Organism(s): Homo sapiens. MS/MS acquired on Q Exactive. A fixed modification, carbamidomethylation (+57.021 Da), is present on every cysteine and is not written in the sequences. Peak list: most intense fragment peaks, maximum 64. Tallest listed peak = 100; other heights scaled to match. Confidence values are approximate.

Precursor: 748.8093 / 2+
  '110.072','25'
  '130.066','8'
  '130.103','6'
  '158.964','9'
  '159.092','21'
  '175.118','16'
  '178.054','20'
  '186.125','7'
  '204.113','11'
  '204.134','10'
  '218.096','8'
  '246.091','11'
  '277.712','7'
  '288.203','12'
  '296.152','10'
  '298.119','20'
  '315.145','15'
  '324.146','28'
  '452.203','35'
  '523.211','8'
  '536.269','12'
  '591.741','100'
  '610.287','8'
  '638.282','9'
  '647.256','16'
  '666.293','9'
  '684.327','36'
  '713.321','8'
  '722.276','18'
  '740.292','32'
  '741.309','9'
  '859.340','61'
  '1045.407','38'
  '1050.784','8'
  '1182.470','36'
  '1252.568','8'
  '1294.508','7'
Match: WQHWHEECER
Chance of being right: 99%
Theoretical neutral mass: 1495.6051 Da; Source protein: Nuclear pore complex protein Nup85 (NUP85, Q9BW27); Position in protein: 258-267; Precursor neutral mass: 1495.604 Da; Order not fixed by the main ion series: W1-Q2, E6-E9
Ions assigned:
110.072,H immonium
159.092,W immonium
175.118,y1
296.152,internal HW-CO
298.119,b2-NH3
315.145,b2
324.146,internal HW
452.203,b3
523.211,y7++
591.741,y8++
610.287,a4
638.282,b4
647.256,y9-NH3++
722.276,y5
740.292,prec-NH3++
859.340,y6
1045.407,y7
1182.470,y8